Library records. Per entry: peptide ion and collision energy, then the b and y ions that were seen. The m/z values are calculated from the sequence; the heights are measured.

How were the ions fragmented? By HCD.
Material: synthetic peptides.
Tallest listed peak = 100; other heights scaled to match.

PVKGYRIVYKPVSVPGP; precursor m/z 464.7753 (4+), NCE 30
[
116.0706 100 <y(1)>
173.0921 39 <y(2)>
197.1284 22 <b(2)>
270.1448 24 <y(3)>
325.2234 3 <b(3)>
351.2083 2 <b(6)^2>
382.2449 1 <b(4)>
434.5958 2 <b(11)^3>
457.2845 3 <b(8)^2>
467.6186 6 <b(12)^3>
496.6293 6 <b(13)^3>
529.6521 15 <b(14)^3>
538.8162 7 <b(9)^2>
562.0030 5 <b(15)^3>
581.0102 6 <b(16)^3>
602.8637 8 <b(10)^2>
651.3901 6 <b(11)^2>
700.9243 7 <b(12)^2>
744.4403 7 <b(13)^2>
793.9745 8 <b(14)^2>
913.5618 3 <b(8)>
1076.6251 4 <b(9)>
1204.7201 3 <b(10)>
]

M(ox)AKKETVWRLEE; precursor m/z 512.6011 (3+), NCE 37
[
148.0604 22 <y(1)>
219.0798 6 <b(2)>
277.1030 2 <y(2)>
302.6598 3 <b(5)^2>
347.1747 2 <b(3)>
353.1836 4 <b(6)^2>
390.1871 1 <y(3)>
475.2697 3 <b(4)>
546.2882 22 <y(4)>
573.8080 4 <b(9)^2>
595.3142 3 <y(9)^2>
604.3123 6 <b(5)>
659.3617 3 <y(10)^2>
694.8714 4 <b(11)^2>
705.3600 3 <b(6)>
732.3675 100 <y(5)>
831.4359 18 <y(6)>
932.4836 10 <y(7)>
1061.5262 5 <y(8)>
1189.6212 2 <y(9)>
]

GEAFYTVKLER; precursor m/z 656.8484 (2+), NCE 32
[
175.1190 22 <y(1)>
187.0713 61 <b(2)>
258.1085 75 <b(3)>
304.1616 7 <y(2)>
322.7081 1 <y(5)^2>
373.2320 10 <y(6)^2>
405.1768 11 <b(4)>
417.2456 18 <y(3)>
454.7636 32 <y(7)^2>
528.2979 32 <y(8)^2>
545.3406 38 <y(4)>
563.8164 35 <y(9)^2>
568.2402 2 <b(5)>
628.3377 5 <y(10)^2>
644.4090 38 <y(5)>
669.2878 2 <b(6)>
745.4567 97 <y(6)>
908.5200 100 <y(7)>
1009.5353 1 <b(9)>
1055.5884 34 <y(8)>
1126.6255 20 <y(9)>
1138.5779 2 <b(10)>
]

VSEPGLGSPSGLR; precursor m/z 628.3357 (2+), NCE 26
[
187.1077 3 <b(2)>
316.1503 3 <b(3)>
470.7642 100 <y(10)^2>
529.3093 10 <y(5)>
535.2855 6 <y(11)^2>
583.3086 4 <b(6)>
616.3413 5 <y(6)>
673.3628 25 <y(7)>
727.3621 1 <b(8)>
786.4468 3 <y(8)>
843.4683 6 <y(9)>
940.5211 32 <y(10)>
1069.5636 2 <y(11)>
1156.5957 2 <y(12)>
]

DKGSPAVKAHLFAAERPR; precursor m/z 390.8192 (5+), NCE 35
[
175.1190 10 <y(1)>
214.6400 10 <y(3)^2>
243.1214 3 <b(5)^2>
244.1292 6 <b(2)>
272.1717 16 <y(2)>
279.1613 1 <y(4)^2>
301.1506 16 <b(3)>
314.6799 9 <y(5)^2>
320.5189 1 <y(8)^3>
350.1985 50 <y(6)^2>
366.2052 36 <y(9)^3>
388.1827 45 <b(4)>
389.8842 12 <y(10)^3>
423.7327 100 <y(7)^2>
428.2728 6 <y(3)>
432.5826 37 <y(11)^3>
465.6053 18 <y(12)^3>
480.2747 51 <y(8)^2>
485.2354 3 <b(5)>
489.2844 18 <y(13)^3>
496.2696 6 <b(10)^2>
521.6353 11 <y(14)^3>
548.8041 42 <y(9)^2>
556.2725 6 <b(6)>
584.3227 68 <y(10)^2>
628.3525 5 <y(5)>
648.3702 25 <y(11)^2>
697.9044 6 <y(12)^2>
699.3896 7 <y(6)>
733.4230 5 <y(13)^2>
846.4581 6 <y(7)>
959.5421 3 <y(8)>
]

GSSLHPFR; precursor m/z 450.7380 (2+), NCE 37
[
145.0608 5 <b(2)>
175.1190 37 <y(1)>
232.0928 4 <b(3)>
278.6532 16 <y(4)^2>
322.1874 7 <y(2)>
335.1952 1 <y(5)^2>
378.7112 2 <y(6)^2>
419.2401 100 <y(3)>
482.2358 2 <b(5)>
556.2991 33 <y(4)>
669.3831 7 <y(5)>
756.4152 7 <y(6)>
]

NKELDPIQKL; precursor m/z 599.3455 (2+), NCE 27
[
243.1452 24 <b(2)>
260.1969 33 <y(2)>
372.1878 24 <b(3)>
388.2554 14 <y(3)>
485.2718 14 <b(4)>
533.7982 5 <b(9)^2>
542.3240 19 <y(9)^2>
598.3923 100 <y(5)>
600.2988 76 <b(5)>
713.4192 19 <y(6)>
810.4356 24 <b(7)>
826.5033 29 <y(7)>
938.4942 38 <b(8)>
955.5459 52 <y(8)>
]

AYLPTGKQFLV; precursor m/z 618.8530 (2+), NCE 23
[
118.0863 3 <y(1)>
231.1703 6 <y(2)>
235.1077 54 <b(2)>
348.1918 25 <b(3)>
430.2372 2 <b(8)^2>
445.2607 67 <y(8)^2>
501.8028 30 <y(9)^2>
503.7715 8 <b(9)^2>
560.3135 10 <b(10)^2>
691.4138 3 <y(6)>
792.4614 5 <y(7)>
859.4672 4 <b(8)>
889.5142 100 <y(8)>
1002.5983 8 <y(9)>
1006.5356 20 <b(9)>
1119.6198 6 <b(10)>
]

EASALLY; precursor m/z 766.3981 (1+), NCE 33
[
182.0812 9 <y(1)>
201.0870 18 <b(2)>
288.1190 40 <b(3)>
359.1561 100 <b(4)>
472.2402 84 <b(5)>
585.3243 11 <b(6)>
]

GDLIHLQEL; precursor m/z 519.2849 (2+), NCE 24
[
132.1019 58 <y(1)>
173.0557 14 <b(2)>
261.1445 24 <y(2)>
286.1397 20 <b(3)>
389.2163 14 <b(7)^2>
399.2238 5 <b(4)>
433.2607 11 <y(7)^2>
453.7376 42 <b(8)^2>
490.7742 1 <y(8)^2>
536.2827 15 <b(5)>
639.3461 17 <y(5)>
649.3668 22 <b(6)>
752.4301 24 <y(6)>
777.4254 89 <b(7)>
865.5142 15 <y(7)>
906.4680 100 <b(8)>
]

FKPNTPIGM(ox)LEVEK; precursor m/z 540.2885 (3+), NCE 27
[
147.1128 10 <y(1)>
276.1707 30 <b(2)>
294.6606 8 <b(5)^2>
309.1789 3 <y(5)^2>
343.1870 59 <b(6)^2>
373.2234 4 <b(3)>
375.2238 13 <y(3)>
382.6966 10 <y(6)^2>
399.7291 8 <b(7)^2>
411.2073 19 <y(7)^2>
428.2398 5 <b(8)^2>
487.2664 3 <b(4)>
501.7575 6 <b(9)^2>
504.2664 21 <y(4)>
516.2757 65 <y(9)^2>
558.2995 4 <b(10)^2>
566.7996 5 <y(10)^2>
588.3140 29 <b(5)>
617.3505 33 <y(5)>
622.8208 2 <b(11)^2>
672.3550 29 <b(12)^2>
685.3668 6 <b(6)>
736.3949 5 <y(13)^2>
764.3859 13 <y(6)>
798.4509 8 <b(7)>
821.4073 100 <y(7)>
855.4723 5 <b(8)>
934.4914 14 <y(8)>
1002.5077 3 <b(9)>
1031.5442 14 <y(9)>
1132.5918 2 <y(10)>
]

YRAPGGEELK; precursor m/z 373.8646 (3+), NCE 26
[
147.1128 29 <y(1)>
196.1080 6 <b(3)^2>
259.6447 1 <y(4)^2>
260.1969 25 <y(2)>
273.1452 2 <b(5)^2>
288.1554 2 <y(5)^2>
301.6559 1 <b(6)^2>
320.1717 31 <b(2)>
365.1925 17 <y(7)^2>
389.2395 11 <y(3)>
391.2088 100 <b(3)>
478.7616 26 <y(9)^2>
518.2820 10 <y(4)>
545.2831 17 <b(5)>
575.3035 29 <y(5)>
602.3045 19 <b(6)>
632.3250 59 <y(6)>
729.3777 5 <y(7)>
731.3471 5 <b(7)>
860.3897 2 <b(8)>
]

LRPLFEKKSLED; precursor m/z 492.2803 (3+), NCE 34
[
134.0448 67 <y(1)>
240.6683 4 <b(4)^2>
263.0874 4 <y(2)>
270.1924 37 <b(2)>
296.1529 8 <y(5)^2>
314.2025 8 <b(5)^2>
367.2452 8 <b(3)>
378.7238 4 <b(6)^2>
480.3293 100 <b(4)>
506.8188 15 <b(8)^2>
550.3348 23 <b(9)^2>
591.2985 21 <y(5)>
603.3243 6 <y(10)^2>
606.8768 27 <b(10)^2>
627.3977 46 <b(5)>
671.3981 25 <b(11)^2>
719.3934 21 <y(6)>
756.4403 37 <b(6)>
848.4360 15 <y(7)>
884.5353 15 <b(7)>
]

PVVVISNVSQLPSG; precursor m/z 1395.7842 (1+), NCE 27
[
197.1284 1 <b(2)>
260.1241 4 <y(3)>
296.1969 8 <b(3)>
373.2082 2 <y(4)>
395.2653 24 <b(4)>
508.3493 23 <b(5)>
595.3813 11 <b(6)>
709.4243 16 <b(7)>
808.4927 59 <b(8)>
888.4421 3 <y(9)>
895.5247 15 <b(9)>
1001.5262 2 <y(10)>
1023.5833 41 <b(10)>
1136.6674 100 <b(11)>
1320.7522 2 <b(13)>
]